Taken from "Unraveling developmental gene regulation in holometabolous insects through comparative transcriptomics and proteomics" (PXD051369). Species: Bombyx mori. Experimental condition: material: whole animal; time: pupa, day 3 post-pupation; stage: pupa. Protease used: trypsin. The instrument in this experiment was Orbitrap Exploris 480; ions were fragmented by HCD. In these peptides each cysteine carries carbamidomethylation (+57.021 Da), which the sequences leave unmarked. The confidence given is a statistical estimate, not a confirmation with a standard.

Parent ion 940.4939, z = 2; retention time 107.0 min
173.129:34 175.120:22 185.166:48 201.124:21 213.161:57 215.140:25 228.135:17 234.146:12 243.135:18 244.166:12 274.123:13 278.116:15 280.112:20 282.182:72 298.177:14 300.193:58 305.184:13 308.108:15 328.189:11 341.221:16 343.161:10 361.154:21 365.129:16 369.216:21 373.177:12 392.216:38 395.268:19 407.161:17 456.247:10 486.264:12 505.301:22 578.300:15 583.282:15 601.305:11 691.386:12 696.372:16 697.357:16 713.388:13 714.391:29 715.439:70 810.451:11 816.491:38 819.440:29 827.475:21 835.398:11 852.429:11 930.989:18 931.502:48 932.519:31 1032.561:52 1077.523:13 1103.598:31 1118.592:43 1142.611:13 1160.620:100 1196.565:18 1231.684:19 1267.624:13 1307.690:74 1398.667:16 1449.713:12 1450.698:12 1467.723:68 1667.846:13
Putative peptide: VLSICFGATDTPLLSGTK
Confidence in the match: 0.99
Chemical formula: C83H138N20O27S
Calculated mass: 1878.9761 Da
Mass error: -1.5 ppm
Cleavages seen: 12 of 17
Species: Bombyx mori
Order not shown by the fragments: V1-L2, T9-D10, P12-L13, G16-K18
Identified fragments:
173.129 34 internal-LS-CO
175.120 22 none
185.166 48 a2
201.124 21 internal-LS
213.161 57 b2
215.140 25 none
228.135 17 none
234.146 12 none
243.135 18 none
244.166 12 none
274.123 13 internal-IC
278.116 15 none
280.112 20 internal-CF-CO
282.182 72 b3-H2O
298.177 14 none
300.193 58 b3
305.184 13 y3
308.108 15 internal-CF
328.189 11 none
341.221 16 none
343.161 10 none
361.154 21 internal-SIC
365.129 16 internal-CFG
369.216 21 none
373.177 12 none
392.216 38 y4
395.268 19 b4-H2O
407.161 17 none
456.247 10 none
486.264 12 none
505.301 22 y5
578.300 15 none
583.282 15 none
601.305 11 none
691.386 12 none
696.372 16 none
697.357 16 none
713.388 13 none
714.391 29 none
715.439 70 y7
810.451 11 none
816.491 38 y8
819.440 29 none
827.475 21 none
835.398 11 none
852.429 11 none
930.989 18 none
931.502 48 none
932.519 31 none
1032.561 52 y10
1077.523 13 none
1103.598 31 y11
1118.592 43 none
1142.611 13 y12-H2O
1160.620 100 y12
1196.565 18 none
1231.684 19 none
1267.624 13 none
1307.690 74 y13
1398.667 16 none
1449.713 12 y14-H2O
1450.698 12 y14-NH3
1467.723 68 y14
1667.846 13 y16
Looks chimeric with: EIYNELGELGALGCTIK/2 at m/z 940.48, with 243.135 = b2; 578.300 = y5; 691.386 = y6; 819.440 = y8; 1118.592 = y11; 1231.684 = y12